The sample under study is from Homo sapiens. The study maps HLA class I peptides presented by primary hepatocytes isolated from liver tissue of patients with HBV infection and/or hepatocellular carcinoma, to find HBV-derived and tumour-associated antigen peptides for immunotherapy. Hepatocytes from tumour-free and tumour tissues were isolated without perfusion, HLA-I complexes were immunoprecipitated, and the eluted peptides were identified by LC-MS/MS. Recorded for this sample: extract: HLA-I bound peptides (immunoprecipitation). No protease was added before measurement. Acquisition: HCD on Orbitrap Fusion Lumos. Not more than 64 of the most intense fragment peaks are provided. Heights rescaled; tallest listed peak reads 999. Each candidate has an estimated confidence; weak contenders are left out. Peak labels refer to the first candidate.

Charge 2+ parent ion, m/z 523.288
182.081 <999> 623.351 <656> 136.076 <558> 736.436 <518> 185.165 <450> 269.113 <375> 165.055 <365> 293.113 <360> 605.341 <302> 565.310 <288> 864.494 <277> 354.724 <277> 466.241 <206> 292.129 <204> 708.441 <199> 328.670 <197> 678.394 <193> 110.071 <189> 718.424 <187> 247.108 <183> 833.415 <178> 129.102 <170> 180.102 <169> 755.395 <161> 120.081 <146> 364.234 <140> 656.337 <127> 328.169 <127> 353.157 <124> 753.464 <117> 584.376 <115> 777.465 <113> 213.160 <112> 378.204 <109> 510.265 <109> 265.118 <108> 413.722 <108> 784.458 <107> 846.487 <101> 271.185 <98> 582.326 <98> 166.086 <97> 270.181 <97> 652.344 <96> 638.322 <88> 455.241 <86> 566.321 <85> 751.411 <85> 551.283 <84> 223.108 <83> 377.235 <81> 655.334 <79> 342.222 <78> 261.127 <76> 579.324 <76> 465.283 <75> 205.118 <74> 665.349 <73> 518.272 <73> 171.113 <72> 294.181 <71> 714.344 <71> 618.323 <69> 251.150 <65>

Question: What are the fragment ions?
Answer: y1 182.081 | y2 269.113 | y5 618.323 | y7 833.415 | b2 213.160 | b5 565.310 | b6 678.394 | b7 777.465 | b8 864.494 | b8-H2O 846.487 | a2 185.165 | int(SQH) 353.157 | int(ISQH) 466.241 | imm(H) 110.071 | imm(Y) 136.076

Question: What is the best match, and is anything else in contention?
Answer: VISQHLVSY, probability 98%
Another precursor seems to contribute: ILHTTGLQY (2+), giving b3 364.234 | b4 465.283 | b6 623.351 | b7 736.436